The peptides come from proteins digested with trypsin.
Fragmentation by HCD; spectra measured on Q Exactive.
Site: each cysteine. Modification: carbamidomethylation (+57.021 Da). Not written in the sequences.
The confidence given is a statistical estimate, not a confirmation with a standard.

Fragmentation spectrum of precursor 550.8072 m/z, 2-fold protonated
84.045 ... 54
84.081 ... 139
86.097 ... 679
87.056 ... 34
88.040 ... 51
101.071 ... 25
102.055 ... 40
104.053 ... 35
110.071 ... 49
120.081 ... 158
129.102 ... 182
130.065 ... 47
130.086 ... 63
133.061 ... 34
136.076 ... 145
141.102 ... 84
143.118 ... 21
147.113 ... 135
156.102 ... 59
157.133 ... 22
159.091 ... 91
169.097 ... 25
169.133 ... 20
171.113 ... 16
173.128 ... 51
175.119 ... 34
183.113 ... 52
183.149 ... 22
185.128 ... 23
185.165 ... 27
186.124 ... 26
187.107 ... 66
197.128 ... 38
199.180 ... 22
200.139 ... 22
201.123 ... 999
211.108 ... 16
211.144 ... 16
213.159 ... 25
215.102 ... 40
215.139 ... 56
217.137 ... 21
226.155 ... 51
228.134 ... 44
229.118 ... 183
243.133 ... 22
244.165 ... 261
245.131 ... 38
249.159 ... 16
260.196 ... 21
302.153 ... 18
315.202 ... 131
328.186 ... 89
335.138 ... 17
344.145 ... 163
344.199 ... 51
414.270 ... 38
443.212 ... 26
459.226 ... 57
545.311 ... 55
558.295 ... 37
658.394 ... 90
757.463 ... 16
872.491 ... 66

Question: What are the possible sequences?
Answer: DIDVIMVAPK
Confidence: very high

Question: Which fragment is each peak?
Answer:
  201.123 a2
  86.097 Imm-L/I
  244.165 y2
  229.118 b2
  129.102 y1-H2O
  344.145 b3
  84.081 Imm-K-NH3
  147.113 y1
  315.202 y3
  658.394 y6
  328.186 int. IDV
  141.102 int. AP-CO
  187.107 int. DV-CO
  872.491 y8
  130.086 y1-NH3
  459.226 int. DVIM
  545.311 y5
  226.155 y2-H2O
  344.199 int. VIM
  88.040 a1
  215.102 int. DV
  245.131 int. IM
  414.270 y4
  104.053 Imm-M
  185.165 int. VI-CO
  443.212 b4
  169.097 int. AP
  213.159 int. VI
  143.118 int. VA-CO
  217.137 int. IM-CO
  302.153 int. MVA
  757.463 y7
  211.108 b2-H2O
  171.113 int. VA

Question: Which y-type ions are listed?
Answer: y1, y2, y3, y4, y5, y6, y7 and y8.